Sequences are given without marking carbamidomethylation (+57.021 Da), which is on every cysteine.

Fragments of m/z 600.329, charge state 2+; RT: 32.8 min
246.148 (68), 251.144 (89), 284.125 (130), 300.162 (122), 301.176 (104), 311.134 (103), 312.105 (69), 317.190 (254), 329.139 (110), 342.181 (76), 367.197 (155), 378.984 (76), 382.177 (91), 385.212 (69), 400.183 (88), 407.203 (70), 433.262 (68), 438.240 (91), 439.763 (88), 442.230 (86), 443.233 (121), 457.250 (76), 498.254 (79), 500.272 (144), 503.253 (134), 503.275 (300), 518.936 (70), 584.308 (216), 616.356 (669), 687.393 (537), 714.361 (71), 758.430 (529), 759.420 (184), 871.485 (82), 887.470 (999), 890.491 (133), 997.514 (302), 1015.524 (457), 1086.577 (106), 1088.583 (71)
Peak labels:
* 300.162 = y3-NH3
* 317.190 = y3
* 400.183 = int AQEA
* 442.230 = b4
* 503.275 = y4
* 584.308 = b6
* 616.356 = y5
* 687.393 = y6
* 758.430 = y7
* 887.470 = y8
* 997.514 = y9-H2O
* 1015.524 = y9
* 1086.577 = y10
ID: IAQEAALWAAR - secure, 99%
Molecular formula: C54H86N16O15
Calculated mass: 1198.6459 Da
Intensity explained: 64%
Bond coverage: 8 of 10
Observed mass: 1198.643 Da
Stretches of unproven order: A9-R11

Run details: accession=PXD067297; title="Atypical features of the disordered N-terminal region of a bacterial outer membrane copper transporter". Origin (species): Caulobacter vibrioides NA1000. Recorded for this sample: strain: NA1000; medium: PYE. Protease used: trypsin. MS instrument: timsTOF Pro.